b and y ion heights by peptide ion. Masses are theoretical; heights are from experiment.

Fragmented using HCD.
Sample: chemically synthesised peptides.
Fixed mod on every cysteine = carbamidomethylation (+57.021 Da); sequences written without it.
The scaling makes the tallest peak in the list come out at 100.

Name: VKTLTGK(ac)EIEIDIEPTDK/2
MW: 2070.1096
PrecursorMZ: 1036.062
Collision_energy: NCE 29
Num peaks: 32
147.113 5 y1
228.171 16 b2
262.140 14 y2
329.218 10 b3
363.187 3 y3
442.302 4 b4
460.240 100 y4
543.350 4 b5
589.283 19 y5
685.382 4 b12^2+
702.367 22 y6
770.477 11 b7
815.415 4 y14^2+
817.394 21 y7
899.520 12 b8
922.480 3 y16^2+
930.478 14 y8
986.528 12 y17^2+
1012.604 15 b9
1059.520 21 y9
1141.646 9 b10
1172.604 19 y10
1254.730 13 b11
1301.647 20 y11
1369.757 20 b12
1471.753 7 y12
1482.841 4 b13
1528.774 27 y13
1611.884 20 b14
1629.822 19 y14
1742.906 4 y15
1843.953 8 y16

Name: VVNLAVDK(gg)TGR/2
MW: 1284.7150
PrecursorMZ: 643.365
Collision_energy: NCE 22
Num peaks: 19
175.119 6 y1
199.144 18 b2
232.140 10 y2
313.187 47 b3
333.188 12 y3
426.271 25 b4
487.275 6 y8^2+
497.308 33 b5
544.296 61 y9^2+
575.326 12 y4
593.831 14 y10^2+
596.377 13 b6
690.353 55 y5
789.421 75 y6
860.458 100 y7
953.541 7 b8
973.543 28 y8
1054.589 5 b9
1087.585 39 y9

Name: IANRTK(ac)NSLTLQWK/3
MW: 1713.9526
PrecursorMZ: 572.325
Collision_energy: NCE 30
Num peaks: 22
147.113 5 y1
185.128 11 b2
333.192 19 y2
363.716 5 b6^2+
420.738 4 b7^2+
461.251 9 y3
464.254 13 b8^2+
556.320 2 b5
571.320 5 b10^2+
574.335 13 y4
675.382 48 y5
708.902 5 y11^2+
726.426 8 b6
765.923 63 y12^2+
788.466 13 y6
801.442 100 y13^2+
840.469 7 b7
875.499 10 y7
927.501 13 b8
989.541 9 y8
1040.585 4 b9
1141.632 2 b10

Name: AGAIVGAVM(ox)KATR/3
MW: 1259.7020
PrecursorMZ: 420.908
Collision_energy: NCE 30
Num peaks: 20
129.066 24 b2
175.119 7 y1
200.103 27 b3
276.167 4 y2
311.671 7 y5^2+
313.187 7 b4
347.204 11 y3
361.205 13 y6^2+
396.723 11 y7^2+
412.255 1 b5
425.234 76 y8^2+
474.768 100 y9^2+
531.310 17 y10^2+
566.829 5 y11^2+
595.340 9 y12^2+
622.334 13 y5
721.403 6 y6
792.440 3 y7
849.461 21 y8
948.530 6 y9

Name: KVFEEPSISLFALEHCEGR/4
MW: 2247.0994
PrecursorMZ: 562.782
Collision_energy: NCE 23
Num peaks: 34
228.171 1 b2
232.140 3 y2
317.166 1 b5^2+
329.640 3 y5^2+
365.692 2 b6^2+
373.506 4 y9^3+
375.239 2 b3
394.161 2 y6^2+
409.208 5 b7^2+
411.201 3 y10^3+
440.212 3 y11^3+
450.703 8 y7^2+
477.906 4 y12^3+
486.222 23 y8^2+
504.282 5 b4
509.266 6 b9^2+
521.214 3 y4
539.268 21 y14^3+
559.756 90 y9^2+
565.808 1 b10^2+
616.298 31 y10^2+
633.324 21 b5
658.273 6 y5
659.814 100 y11^2+
716.356 15 y12^2+
730.377 1 b6
759.872 7 y13^2+
808.398 5 y14^2+
817.409 27 b7
900.399 2 y7
930.493 9 b8
971.436 2 y8
1017.525 4 b9
1130.609 2 b10